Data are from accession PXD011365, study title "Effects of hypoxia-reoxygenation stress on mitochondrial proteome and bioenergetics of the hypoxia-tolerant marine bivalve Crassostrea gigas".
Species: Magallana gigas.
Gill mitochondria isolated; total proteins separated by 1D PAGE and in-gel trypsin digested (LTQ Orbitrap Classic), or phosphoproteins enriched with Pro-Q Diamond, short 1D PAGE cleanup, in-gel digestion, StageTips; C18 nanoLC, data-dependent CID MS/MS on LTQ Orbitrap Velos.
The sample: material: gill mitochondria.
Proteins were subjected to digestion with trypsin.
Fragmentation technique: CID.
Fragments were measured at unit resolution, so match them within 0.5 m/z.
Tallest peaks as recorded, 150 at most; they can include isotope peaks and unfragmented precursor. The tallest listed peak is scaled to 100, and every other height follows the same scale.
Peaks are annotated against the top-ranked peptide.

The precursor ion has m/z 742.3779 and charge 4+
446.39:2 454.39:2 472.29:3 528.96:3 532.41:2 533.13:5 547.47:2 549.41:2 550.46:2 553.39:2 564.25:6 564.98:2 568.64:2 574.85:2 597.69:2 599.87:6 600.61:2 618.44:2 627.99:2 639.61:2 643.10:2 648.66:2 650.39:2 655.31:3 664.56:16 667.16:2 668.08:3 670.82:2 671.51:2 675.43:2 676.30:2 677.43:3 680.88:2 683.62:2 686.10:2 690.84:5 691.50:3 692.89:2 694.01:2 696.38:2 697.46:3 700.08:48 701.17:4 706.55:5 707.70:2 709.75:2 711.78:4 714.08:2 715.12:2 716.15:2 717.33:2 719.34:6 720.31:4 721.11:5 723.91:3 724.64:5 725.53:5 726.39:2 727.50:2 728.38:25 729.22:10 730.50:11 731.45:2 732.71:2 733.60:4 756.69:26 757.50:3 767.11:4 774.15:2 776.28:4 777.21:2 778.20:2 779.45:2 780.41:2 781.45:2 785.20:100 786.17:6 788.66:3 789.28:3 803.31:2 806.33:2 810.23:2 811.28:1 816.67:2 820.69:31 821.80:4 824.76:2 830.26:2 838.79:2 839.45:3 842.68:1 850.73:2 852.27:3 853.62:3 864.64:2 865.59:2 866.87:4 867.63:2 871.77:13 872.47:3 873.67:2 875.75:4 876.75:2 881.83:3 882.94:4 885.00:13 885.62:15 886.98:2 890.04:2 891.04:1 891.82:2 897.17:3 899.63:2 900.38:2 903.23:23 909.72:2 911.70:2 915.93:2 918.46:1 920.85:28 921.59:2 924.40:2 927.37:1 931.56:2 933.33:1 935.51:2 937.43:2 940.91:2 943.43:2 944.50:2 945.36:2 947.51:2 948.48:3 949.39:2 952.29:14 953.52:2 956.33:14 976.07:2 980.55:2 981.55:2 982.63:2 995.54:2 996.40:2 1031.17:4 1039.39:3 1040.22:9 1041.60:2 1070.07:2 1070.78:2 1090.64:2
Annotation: 664.56 (b13^2+), 700.08 (b14^2+), 728.38 (b15^2+), 756.69 (b16^2+ or y13^2+), 785.20 (y14^2+), 820.69 (y15^2+), 885.00 (y16^2+), 920.85 (y17^2+), 952.29 (b19^2+), 956.33 (y18^2+)
Hits: {"M(+15.99)KPGSVIVDLAAEAGGNFETTRPGELYK": "near certain"}
Mods: oxidation on M1; Calculated mass: 2965.4855 Da; Intensity explained: 43%; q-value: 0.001; Observed mass: 2965.482 Da; Stretches of unproven order: M1-L10, G16-E19, T20-K28